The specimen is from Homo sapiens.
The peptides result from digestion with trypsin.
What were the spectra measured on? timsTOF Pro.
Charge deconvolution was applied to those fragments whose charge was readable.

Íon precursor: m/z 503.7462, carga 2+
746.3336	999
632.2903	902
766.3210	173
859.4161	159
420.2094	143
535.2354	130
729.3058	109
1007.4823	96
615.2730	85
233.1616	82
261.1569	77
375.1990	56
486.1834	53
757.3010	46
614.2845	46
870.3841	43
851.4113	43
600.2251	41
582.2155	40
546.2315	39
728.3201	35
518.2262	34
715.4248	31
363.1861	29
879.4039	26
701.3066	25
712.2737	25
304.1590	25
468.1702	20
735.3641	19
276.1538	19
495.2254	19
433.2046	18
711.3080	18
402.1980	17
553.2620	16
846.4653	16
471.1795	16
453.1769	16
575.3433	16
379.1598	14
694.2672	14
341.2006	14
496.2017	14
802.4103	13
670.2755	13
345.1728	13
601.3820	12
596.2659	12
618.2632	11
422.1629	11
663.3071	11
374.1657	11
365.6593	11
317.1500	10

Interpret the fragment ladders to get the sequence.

Given a precursor m/z of 503.7462 and a charge of 2+, the neutral mass equals 1005.478 Da.

y series, read from the C-terminus, beginning at water plus a proton (19.018):
y2 276.1538: +257.1360 = a gap consistent with A + W, or E + K, or R + T
y3 363.1861: +87.0323 = S
y4 420.2094: +57.0233 = G
y5 535.2354: +115.0260 = D
y6 632.2903: +97.0549 = P
y7 746.3336: +114.0433 = N
y8 859.4161: +113.0825 = L/I
Remainder from the last y ion to MH+: 147.07 = F

Starting from a proton (1.007), the b series reads from the N-terminus:
b2 261.1569: +260.1496 = a gap consistent with F + L/I
b3 375.1990: +114.0421 = N

The steps fix FLNPDGS[257.1360], where a mass stands for residues that they leave open. Read L as L or I.

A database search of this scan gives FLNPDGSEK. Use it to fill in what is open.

257.1360 Da is EK, whose residues add up to 257.138.
Peptide mass: 1005.477 Da (calculated).

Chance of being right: 0.99
Labelled peaks: 276.1538 -> y2 +EK, 363.1861 -> y3 +S, 420.2094 -> y4 +G, 535.2354 -> y5 +D, 632.2903 -> y6 +P, 746.3336 -> y7 +N, 859.4161 -> y8 +L, 261.1569 -> b2 +FL, 375.1990 -> b3 +N, 345.1728 -> y3-H2O, 402.1980 -> y4-H2O, 614.2845 -> y6-H2O, 615.2730 -> y6-NH3, 728.3201 -> y7-H2O, 729.3058 -> y7-NH3, 233.1616 -> a2, 495.2254 -> parent-NH3²⁺, 486.1834 -> internal PDGSE